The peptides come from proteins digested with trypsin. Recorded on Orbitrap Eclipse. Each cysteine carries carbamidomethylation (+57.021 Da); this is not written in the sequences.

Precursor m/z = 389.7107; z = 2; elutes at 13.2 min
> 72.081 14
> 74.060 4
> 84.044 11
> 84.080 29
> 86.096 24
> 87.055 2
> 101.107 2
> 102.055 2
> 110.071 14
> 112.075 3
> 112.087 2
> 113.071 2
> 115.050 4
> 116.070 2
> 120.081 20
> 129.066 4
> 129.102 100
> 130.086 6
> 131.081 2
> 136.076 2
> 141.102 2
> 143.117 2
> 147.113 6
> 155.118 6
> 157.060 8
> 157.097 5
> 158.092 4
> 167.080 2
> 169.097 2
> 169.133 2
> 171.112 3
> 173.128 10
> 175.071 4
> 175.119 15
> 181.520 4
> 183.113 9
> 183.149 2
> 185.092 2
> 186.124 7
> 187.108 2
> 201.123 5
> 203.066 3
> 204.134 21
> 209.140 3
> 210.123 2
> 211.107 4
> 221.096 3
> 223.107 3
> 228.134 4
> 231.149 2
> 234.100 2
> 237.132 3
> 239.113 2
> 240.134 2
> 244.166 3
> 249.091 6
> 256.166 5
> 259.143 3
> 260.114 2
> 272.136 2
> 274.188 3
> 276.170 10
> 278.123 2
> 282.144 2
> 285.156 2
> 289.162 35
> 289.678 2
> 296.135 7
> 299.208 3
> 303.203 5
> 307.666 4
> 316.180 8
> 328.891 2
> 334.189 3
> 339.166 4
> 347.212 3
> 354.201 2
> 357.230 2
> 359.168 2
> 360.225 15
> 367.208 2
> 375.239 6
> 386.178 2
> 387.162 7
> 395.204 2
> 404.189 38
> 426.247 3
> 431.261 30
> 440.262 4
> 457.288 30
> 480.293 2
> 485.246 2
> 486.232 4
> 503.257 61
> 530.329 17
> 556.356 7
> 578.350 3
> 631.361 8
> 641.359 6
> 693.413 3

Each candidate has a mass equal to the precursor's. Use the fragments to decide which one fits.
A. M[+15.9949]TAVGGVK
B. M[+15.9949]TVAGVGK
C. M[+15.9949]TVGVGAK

Best fit: B
Counting the matched b and y ions gives 5 for A, 7 for B and 4 for C.

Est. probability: 99%
Interpreted peaks: 72.081 imm. V, 74.060 imm. T, 84.080 imm. K-NH3, 101.107 imm. K, 129.102 y1-H2O, 130.086 y1-NH3, 147.113 y1, 185.092 b2-CH4SO, 186.124 y2-H2O, 187.108 y2-NH3, 204.134 y2, 221.096 a2, 249.091 b2, 303.203 y3, 360.225 y4, 431.261 y5, 530.329 y6